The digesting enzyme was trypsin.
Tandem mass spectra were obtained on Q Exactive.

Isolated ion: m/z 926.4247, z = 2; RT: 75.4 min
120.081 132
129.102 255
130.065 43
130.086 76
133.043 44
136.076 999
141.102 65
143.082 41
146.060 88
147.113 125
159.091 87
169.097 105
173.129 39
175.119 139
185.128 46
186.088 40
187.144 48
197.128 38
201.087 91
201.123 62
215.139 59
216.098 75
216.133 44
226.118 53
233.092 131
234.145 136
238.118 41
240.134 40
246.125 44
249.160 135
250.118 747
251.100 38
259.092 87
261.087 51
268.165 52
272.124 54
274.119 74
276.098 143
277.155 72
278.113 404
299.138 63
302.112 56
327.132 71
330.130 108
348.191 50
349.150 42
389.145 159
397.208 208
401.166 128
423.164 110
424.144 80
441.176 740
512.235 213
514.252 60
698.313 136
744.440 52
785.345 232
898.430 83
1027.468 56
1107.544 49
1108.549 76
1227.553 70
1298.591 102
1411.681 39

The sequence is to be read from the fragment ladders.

The precursor appears at m/z 926.4247 with charge 2+; its neutral mass is 1850.835 Da.

Start at 19.018 (water plus a proton) and follow the y series from the C-terminus:
y1 147.113: +128.095 = K
y2 234.145: +87.032 = S
y3 397.208: +163.063 = Y
y4 512.235: +115.027 = D
y5 698.313: +186.078 = W
y6 785.345: +87.032 = S
y7 898.430: +113.085 = L/I
y8 1027.468: +129.038 = E
y10 1227.553: +200.085 = a gap consistent with A + E
y11 1298.591: +71.038 = A
y12 1411.681: +113.090 = L/I
MH+ minus the last y ion: 440.16 = a stretch that the mass alone does not identify

Reading from the N-terminal end, the b series starts at a proton (1.007):
b2 278.113: +277.106 = a gap consistent with N + Y
b3 441.176: +163.063 = Y

Partial sequence: <277.106>YLA<200.085>ELSWDYSK. Read L as L or I.

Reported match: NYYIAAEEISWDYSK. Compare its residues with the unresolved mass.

277.106 = NY (calculated 277.106)
200.085 = AE (calculated 200.080)
Whole peptide: calculated 1850.836 Da, measured 1850.835.

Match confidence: confident
Matched peaks:
mz,ion
147.113,y1
234.145,y2
397.208,y3
512.235,y4
698.313,y5
785.345,y6
898.430,y7
1027.468,y8
1227.553,y10
1298.591,y11
1411.681,y12
278.113,b2
441.176,b3
129.102,y1-H2O
130.086,y1-NH3
216.133,y2-H2O
261.087,b2-NH3
423.164,b3-H2O
250.118,a2
143.082,AA internal
173.129,IS-CO internal
185.128,IA internal
201.087,AE internal
201.123,IS internal
246.125,SW-CO internal
249.160,YI-CO internal
259.092,EE internal
272.124,AAE internal
274.119,SW internal
277.155,YI internal
299.138,YY-CO internal
302.112,WD internal
327.132,YY internal
330.130,AEE internal
348.191,YIA internal
389.145,SWD internal
401.166,AAEE internal
136.076,Imm-Y
159.091,Imm-W